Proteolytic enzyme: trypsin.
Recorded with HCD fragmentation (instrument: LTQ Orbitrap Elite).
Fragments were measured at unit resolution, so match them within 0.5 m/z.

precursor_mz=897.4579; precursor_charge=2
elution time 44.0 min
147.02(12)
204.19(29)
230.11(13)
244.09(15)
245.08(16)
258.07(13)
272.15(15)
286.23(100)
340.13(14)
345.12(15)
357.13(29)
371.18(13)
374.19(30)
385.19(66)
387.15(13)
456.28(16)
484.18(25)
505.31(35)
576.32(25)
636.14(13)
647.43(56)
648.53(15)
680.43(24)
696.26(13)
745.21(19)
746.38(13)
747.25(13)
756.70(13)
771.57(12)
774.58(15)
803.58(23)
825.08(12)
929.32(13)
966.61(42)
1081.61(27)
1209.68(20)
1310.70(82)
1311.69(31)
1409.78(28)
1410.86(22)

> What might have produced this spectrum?
GDIVVTQDYGVAAMGLGK
Assignment confidence: 99%

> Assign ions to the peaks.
[(147.02, "y1"), (204.19, "y2"), (258.07, "a3"), (286.23, "b3"), (374.19, "y4"), (385.19, "b4"), (456.28, "a5"), (484.18, "b5 or y10++"), (505.31, "y5"), (576.32, "y6"), (647.43, "y7"), (648.53, "y7 isotope"), (803.58, "y9"), (966.61, "y10"), (1081.61, "y11"), (1209.68, "y12"), (1310.70, "y13"), (1311.69, "y13 isotope"), (1409.78, "y14"), (1410.86, "y14 isotope")]

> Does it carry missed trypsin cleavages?
No, none.